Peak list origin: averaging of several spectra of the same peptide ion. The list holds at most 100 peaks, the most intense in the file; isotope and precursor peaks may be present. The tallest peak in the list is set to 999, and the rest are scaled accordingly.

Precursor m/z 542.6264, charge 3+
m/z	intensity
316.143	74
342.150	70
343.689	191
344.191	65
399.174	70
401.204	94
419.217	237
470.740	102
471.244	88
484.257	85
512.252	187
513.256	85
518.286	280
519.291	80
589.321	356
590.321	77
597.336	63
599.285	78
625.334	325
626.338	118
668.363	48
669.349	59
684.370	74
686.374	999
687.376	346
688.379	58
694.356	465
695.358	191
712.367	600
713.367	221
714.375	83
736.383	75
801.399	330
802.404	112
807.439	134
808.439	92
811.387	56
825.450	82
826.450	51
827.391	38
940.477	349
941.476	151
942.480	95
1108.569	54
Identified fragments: [(686.374, "y7"), (712.367, "b7"), (694.356, "b7-18"), (589.321, "y6"), (940.477, "b9"), (687.376, "y7 M+1"), (801.399, "y8"), (625.334, "b6"), (518.286, "y5"), (419.217, "y4"), (713.367, "b7 M+1"), (343.689, "y7^2"), (695.358, "b7-18 M+1"), (512.252, "b5"), (941.476, "b9 M+1"), (807.439, "b8-18"), (626.338, "b6 M+1"), (802.404, "y8 M+1"), (470.740, "b9^2"), (942.480, "b9 M+2"), (401.204, "y8^2"), (808.439, "b8-18 M+1"), (471.244, "b9^2 M+1"), (484.257, "a5"), (513.256, "b5 M+1"), (714.375, "b7 M+2"), (825.450, "b8"), (519.291, "y5 M+1"), (590.321, "y6 M+1"), (684.370, "a7"), (316.143, "internal-SID"), (399.174, "b4"), (342.150, "b3"), (344.191, "y7^2 M+1"), (597.336, "a6"), (669.349, "y7-17"), (688.379, "y7 M+2"), (1108.569, "b11"), (826.450, "b8 M+1"), (668.363, "y7-18")]
Rank 1: GFHGLLSIDPAVSANK, near certain, 99%
Formula: C73H116N20O22 | Share of listed intensity explained: 97% | Stretches of unproven order: G1-H3, S13-K16

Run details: Organism(s): Zea mays. Fragmentation was carried out by CID.